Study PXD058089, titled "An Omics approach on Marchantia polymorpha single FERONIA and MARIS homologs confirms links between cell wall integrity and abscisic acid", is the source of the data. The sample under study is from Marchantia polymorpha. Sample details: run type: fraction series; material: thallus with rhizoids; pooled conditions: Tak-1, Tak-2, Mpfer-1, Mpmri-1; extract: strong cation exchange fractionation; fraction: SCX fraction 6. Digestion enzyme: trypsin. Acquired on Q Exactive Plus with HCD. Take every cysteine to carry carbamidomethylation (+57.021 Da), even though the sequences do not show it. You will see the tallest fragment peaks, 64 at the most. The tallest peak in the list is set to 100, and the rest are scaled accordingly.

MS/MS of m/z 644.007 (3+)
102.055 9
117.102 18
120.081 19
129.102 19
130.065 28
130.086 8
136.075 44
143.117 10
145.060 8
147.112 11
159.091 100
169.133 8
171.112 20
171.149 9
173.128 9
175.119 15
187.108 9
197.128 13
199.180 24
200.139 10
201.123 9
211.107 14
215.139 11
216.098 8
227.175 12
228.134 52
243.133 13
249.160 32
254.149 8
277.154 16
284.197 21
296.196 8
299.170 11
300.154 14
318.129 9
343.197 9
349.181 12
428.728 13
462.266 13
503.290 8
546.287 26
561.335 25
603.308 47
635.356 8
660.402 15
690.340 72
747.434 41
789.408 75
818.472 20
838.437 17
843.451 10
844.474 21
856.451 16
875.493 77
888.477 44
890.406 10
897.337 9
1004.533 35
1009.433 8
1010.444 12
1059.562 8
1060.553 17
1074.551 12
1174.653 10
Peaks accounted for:
y1 +K	147.11
y5	546.29
y6 +G	603.31
y7 +S	690.34
y8 +V	789.41
y9 +V	888.48
y10 +W	1074.55
b2 +VQ	228.13
b3 +A	299.17
b9	856.45
y1-18	129.10
y1-17	130.09
b2-17	211.11
b9-18	838.44
a2	200.14
int. ASIA	343.20
imm W	159.09
Peptide candidates: {"VQASIAANTWVVSGPSQSK": "confident, 99%"}
Modifications: none
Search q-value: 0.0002
Observed mass: 1928.999 Da
Probable second peptide in the scan: LGLEGASVVISSR, charge 2, m/z 644.37; its peaks: b2 171.11, y1 175.12, b3 284.20, y3 349.18, y4 462.27, y5 561.34, y6 660.40, y7 747.43, y8 818.47, y9 875.49, y10 1004.53